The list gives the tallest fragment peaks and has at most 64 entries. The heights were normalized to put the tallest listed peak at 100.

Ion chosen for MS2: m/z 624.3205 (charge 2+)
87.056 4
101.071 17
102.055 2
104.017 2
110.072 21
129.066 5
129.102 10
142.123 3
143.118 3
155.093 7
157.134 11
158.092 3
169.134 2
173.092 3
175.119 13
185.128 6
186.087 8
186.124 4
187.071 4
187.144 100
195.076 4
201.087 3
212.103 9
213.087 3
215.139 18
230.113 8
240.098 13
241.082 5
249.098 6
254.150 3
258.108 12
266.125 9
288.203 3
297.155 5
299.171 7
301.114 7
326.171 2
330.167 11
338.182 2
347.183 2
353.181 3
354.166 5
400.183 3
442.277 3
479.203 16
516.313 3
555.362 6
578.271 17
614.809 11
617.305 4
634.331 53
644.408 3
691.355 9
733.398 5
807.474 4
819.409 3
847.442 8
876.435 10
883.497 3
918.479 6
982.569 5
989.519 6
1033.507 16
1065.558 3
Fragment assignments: 175.119 is y1 +R; 338.182 is y2 +Y; 634.331 is y5 +PAQ; 733.398 is y6 +V; 847.442 is y7 +N; 918.479 is y8 +A; 1033.507 is y9 +D; 215.139 is b2 +TI; 330.167 is b3 +D; 158.092 is y1-17; 617.305 is y5-17; 187.144 is a2; 186.087 is internal AN; 187.071 is internal DA; 297.155 is internal PAQ; 301.114 is internal DAN; 400.183 is internal DANV; 87.056 is Imm-N; 101.071 is Imm-Q
Suggested sequence: TIDANVPAQYR
Match confidence: 0.99
Other candidates: -
Theoretical neutral mass: 1246.6306 Da
Share of listed intensity explained: 51%
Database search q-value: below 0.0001
From protein: Iron(III) ABC transporter, periplasmic iron-compound-binding protein (fbpA, B6EL20)
Position in protein: 100-110
Protein's organism: Aliivibrio salmonicida
Likely interfering peptide: HQVVNDLPLGR, charge 2, m/z 624.35; its peaks: 266.125 is b2; 442.277 is y4; 555.362 is y5; 883.497 is y8; 982.569 is y9

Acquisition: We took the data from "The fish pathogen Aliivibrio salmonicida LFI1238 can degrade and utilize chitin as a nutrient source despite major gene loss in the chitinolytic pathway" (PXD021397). Sample origin: Aliivibrio salmonicida LFI1238. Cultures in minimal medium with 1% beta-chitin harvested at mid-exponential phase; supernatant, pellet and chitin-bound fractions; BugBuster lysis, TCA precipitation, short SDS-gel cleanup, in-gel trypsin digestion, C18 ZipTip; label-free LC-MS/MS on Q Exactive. The sample: strain: LFI1238; medium: minimal medium with 1% beta-chitin as sole carbon source; time: mid-exponential phase. Digestion was done with trypsin. The instrument in this experiment was Q Exactive; ions were fragmented by HCD.